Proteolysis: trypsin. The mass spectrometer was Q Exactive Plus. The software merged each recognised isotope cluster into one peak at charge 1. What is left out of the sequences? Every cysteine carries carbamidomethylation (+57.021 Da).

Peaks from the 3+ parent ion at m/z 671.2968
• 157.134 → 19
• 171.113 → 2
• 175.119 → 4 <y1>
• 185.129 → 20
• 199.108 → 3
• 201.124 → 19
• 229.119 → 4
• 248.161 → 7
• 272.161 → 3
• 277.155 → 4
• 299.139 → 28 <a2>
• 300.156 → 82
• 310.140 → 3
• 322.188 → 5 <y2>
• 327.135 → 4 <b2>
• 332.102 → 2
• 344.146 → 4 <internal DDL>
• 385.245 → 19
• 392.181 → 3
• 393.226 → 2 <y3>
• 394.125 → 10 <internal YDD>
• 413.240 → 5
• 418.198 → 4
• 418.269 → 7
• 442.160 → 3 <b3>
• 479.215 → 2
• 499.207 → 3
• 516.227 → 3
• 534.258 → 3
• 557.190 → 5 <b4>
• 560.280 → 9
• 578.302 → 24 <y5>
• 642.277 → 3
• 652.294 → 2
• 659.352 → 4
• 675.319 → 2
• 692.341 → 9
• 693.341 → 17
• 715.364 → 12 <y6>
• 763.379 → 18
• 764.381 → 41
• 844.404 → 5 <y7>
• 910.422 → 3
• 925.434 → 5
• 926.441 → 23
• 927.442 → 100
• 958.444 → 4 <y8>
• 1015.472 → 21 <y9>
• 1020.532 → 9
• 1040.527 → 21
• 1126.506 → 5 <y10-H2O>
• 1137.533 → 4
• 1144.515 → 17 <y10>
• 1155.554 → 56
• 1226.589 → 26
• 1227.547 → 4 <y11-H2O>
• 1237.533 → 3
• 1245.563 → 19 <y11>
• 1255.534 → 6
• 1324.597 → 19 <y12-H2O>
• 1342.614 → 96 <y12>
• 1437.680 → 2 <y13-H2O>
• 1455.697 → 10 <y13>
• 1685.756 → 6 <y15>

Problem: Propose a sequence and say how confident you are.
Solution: YYDDLPTEGNEHGQAFR
Probability correct: 0.99
Also possible: none in contention

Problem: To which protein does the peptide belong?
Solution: Fumarate hydratase class I (HWQ14_13265, A0A7H8UG57), residues 252 to 268.

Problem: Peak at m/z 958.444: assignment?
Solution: The ion observed at m/z 958.444 is y8. It represents the last 8 residues (NEHGQAFR), charge 1+.